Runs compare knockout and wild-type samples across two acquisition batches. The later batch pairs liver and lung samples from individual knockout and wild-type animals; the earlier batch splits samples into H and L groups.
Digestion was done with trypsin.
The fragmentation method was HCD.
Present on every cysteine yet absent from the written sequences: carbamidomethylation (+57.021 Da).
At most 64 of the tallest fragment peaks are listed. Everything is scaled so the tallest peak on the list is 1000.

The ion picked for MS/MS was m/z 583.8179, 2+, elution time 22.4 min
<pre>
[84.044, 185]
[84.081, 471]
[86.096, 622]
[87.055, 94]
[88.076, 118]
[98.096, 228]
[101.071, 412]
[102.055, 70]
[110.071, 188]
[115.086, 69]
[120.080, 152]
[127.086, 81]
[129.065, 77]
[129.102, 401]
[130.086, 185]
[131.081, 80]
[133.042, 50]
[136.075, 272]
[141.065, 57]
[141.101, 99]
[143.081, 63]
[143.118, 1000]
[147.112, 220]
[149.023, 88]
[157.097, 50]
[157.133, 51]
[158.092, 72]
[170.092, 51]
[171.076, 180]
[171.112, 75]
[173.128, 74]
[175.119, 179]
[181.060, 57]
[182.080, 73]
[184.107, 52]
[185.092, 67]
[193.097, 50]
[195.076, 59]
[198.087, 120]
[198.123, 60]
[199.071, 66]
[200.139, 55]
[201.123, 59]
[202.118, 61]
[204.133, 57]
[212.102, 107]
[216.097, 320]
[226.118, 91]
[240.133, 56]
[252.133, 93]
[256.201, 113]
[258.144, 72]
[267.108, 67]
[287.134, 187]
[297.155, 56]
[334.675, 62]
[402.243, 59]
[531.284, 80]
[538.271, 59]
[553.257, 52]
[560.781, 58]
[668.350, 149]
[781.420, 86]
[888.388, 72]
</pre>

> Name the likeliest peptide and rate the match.
TNAVIHEVQR (high) or TNAVLHEVQR (very low)

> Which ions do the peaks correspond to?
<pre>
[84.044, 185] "Imm-E-H2O"
[84.081, 471] "?"
[86.096, 622] "Imm-L/I"
[87.055, 94] "Imm-N"
[88.076, 118] "?"
[98.096, 228] "?"
[101.071, 412] "Imm-Q"
[102.055, 70] "Imm-E"
[110.071, 188] "Imm-H"
[115.086, 69] "?"
[120.080, 152] "?"
[127.086, 81] "?"
[129.065, 77] "?"
[129.102, 401] "?"
[130.086, 185] "?"
[131.081, 80] "?"
[133.042, 50] "?"
[136.075, 272] "?"
[141.065, 57] "?"
[141.101, 99] "?"
[143.081, 63] "?"
[143.118, 1000] "?"
[147.112, 220] "?"
[149.023, 88] "?"
[157.097, 50] "?"
[157.133, 51] "?"
[158.092, 72] "y1-NH3"
[170.092, 51] "?"
[171.076, 180] "?"
[171.112, 75] "?"
[173.128, 74] "?"
[175.119, 179] "y1"
[181.060, 57] "?"
[182.080, 73] "?"
[184.107, 52] "?"
[185.092, 67] "?"
[193.097, 50] "?"
[195.076, 59] "?"
[198.087, 120] "b2-H2O"
[198.123, 60] "?"
[199.071, 66] "b2-NH3"
[200.139, 55] "?"
[201.123, 59] "?"
[202.118, 61] "?"
[204.133, 57] "?"
[212.102, 107] "?"
[216.097, 320] "b2"
[226.118, 91] "?"
[240.133, 56] "?"
[252.133, 93] "?"
[256.201, 113] "?"
[258.144, 72] "?"
[267.108, 67] "?"
[287.134, 187] "b3"
[297.155, 56] "?"
[334.675, 62] "y5++"
[402.243, 59] "y3"
[531.284, 80] "y4"
[538.271, 59] "?"
[553.257, 52] "?"
[560.781, 58] "?"
[668.350, 149] "y5"
[781.420, 86] "y6"
[888.388, 72] "?"
</pre>

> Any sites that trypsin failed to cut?
Count: 0.

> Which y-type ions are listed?
y1, y3, y4, y5 and y6.

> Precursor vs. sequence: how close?
The error is +0.8 ppm relative to the theoretical m/z of 583.8175.